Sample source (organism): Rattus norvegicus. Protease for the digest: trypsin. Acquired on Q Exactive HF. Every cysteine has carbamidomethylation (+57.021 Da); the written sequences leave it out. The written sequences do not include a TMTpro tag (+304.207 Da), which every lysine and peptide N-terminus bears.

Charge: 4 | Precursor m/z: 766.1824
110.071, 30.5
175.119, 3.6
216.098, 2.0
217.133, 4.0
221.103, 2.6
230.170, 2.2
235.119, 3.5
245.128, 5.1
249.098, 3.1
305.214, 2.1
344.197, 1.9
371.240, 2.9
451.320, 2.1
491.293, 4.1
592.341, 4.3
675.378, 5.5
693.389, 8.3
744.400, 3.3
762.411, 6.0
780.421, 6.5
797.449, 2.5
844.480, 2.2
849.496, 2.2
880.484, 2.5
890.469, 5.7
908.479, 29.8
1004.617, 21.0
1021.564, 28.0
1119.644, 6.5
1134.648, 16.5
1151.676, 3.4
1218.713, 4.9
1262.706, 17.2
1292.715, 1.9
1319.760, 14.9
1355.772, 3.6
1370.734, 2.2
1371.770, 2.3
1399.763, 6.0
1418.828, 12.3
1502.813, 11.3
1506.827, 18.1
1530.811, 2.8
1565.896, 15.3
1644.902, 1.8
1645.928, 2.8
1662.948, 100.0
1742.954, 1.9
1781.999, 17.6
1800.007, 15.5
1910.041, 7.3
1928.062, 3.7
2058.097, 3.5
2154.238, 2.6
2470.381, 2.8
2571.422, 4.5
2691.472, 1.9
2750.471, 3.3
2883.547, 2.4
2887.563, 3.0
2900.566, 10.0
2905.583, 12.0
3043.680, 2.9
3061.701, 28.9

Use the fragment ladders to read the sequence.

The precursor's neutral mass is 3060.700 Da, given m/z 766.1824 and charge 4+.

Here is the y series, read from the C-terminus and starting from water plus a proton (19.018):
y1 175.119: +156.101 = R
y3 371.240: +196.121 = a mass that would fit P + V
y ion 1004.617: +633.377 = a gap that this step does not resolve
y ion 1119.644: +115.027 = D
y ion 1218.713: +99.069 = V
y ion 1319.760: +101.047 = T
y ion 1418.828: +99.068 = V
y ion 1565.896: +147.068 = F
y ion 1662.948: +97.052 = P
y ion 1800.007: +137.059 = H
y ion 1928.062: +128.055 = Q
y ion 2154.238: +226.176 = a mass that would fit L/I + L/I
y ion 2470.381: +316.143 = a mass that would fit C(+57.02) + R
y ion 2571.422: +101.041 = T
Spacing between the final y ion and MH+: 490.29 = W with the terminal +304.21

b ladder (N-terminus first), start = proton (1.007):
b1 491.293: +490.286 = W with the terminal +304.21
b2 592.341: +101.048 = T
b3 693.389: +101.048 = T
b4 780.421: +87.032 = S
b5 908.479: +128.058 = Q
b6 1021.564: +113.085 = L/I
b7 1134.648: +113.084 = L/I
b8 1262.706: +128.058 = Q
b9 1399.763: +137.057 = H
b ion 1742.954: +343.191 = a gap that this step does not resolve
b ion 2058.097: +315.143 = a gap that this step does not resolve
b ion 2691.472: +633.375 = a gap that this step does not resolve
Remaining mass between the last b ion and MH+ - H2O: 352.23 = a gap that this step does not resolve

What the steps support is WTTSQLLQHPFVTVD[633.375 Da][196.121 Da]R; they leave the rest open. Leu and Ile weigh the same, so both are written L.

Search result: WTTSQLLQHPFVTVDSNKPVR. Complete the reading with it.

633.375 Da is SNK(+304.21), whose residues add up to 633.377.
196.121 Da is PV, whose residues add up to 196.121.
Its calculated mass is 3060.701 Da, and the precursor gives 3060.700.

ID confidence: confident
Annotated peaks: 110.071 is imm(H); 175.119 is y(1)+; 216.098 is internal SQ; 217.133 is internal PF-CO; 235.119 is internal HP; 245.128 is internal PF; 305.214 is whole tag; 344.197 is internal PFV; 371.240 is y(3)+; 491.293 is b(1)+; 592.341 is b(2)+; 675.378 is b(3)-H2O+; 693.389 is b(3)+; 762.411 is b(4)-H2O+; 780.421 is b(4)+; 880.484 is a(5)+; 890.469 is b(5)-H2O+; 908.479 is b(5)+; 1004.617 is y(6)+; 1021.564 is b(6)+; 1119.644 is y(7)+; 1134.648 is b(7)+; 1218.713 is y(8)+; 1262.706 is b(8)+; 1319.760 is y(9)+; 1371.770 is a(9)+; 1399.763 is b(9)+; 1418.828 is y(10)+; 1565.896 is y(11)+; 1645.928 is y(12)-NH3+; 1662.948 is y(12)+; 1742.954 is b(12)+; 1781.999 is y(13)-H2O+; 1800.007 is y(13)+; 1910.041 is y(14)-H2O+; 1928.062 is y(14)+; 2058.097 is b(15)+; 2154.238 is y(16)+; 2470.381 is y(19)+; 2571.422 is y(20)+; 2691.472 is b(18)+; 3061.701 is precursor+